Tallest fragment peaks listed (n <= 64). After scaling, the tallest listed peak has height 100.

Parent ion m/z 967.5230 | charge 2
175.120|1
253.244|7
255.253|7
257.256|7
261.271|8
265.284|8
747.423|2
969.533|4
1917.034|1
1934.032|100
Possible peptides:
1) (tmtpro)-VEVDGGIMEGGGQILR (60%)
Precursor neutral mass: 1933.031 Da
Explained peaks:
175.120|1 <y1>
253.244|7 <n/a>
255.253|7 <n/a>
257.256|7 <n/a>
261.271|8 <n/a>
265.284|8 <n/a>
747.423|2 <b4>
969.533|4 <n/a>
1917.034|1 <n/a>
1934.032|100 <parent>

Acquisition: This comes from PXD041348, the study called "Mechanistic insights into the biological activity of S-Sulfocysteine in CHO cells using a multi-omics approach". The sample is from Cricetulus griseus. Conditions of this sample: run type: fraction series; strain: CHO-K1 GS; material: cells; extract: tryptic peptides, high pH reversed-phase fraction; fraction: fraction 2. Enzyme used for proteolysis: trypsin. Mass spectrometer: timsTOF Pro.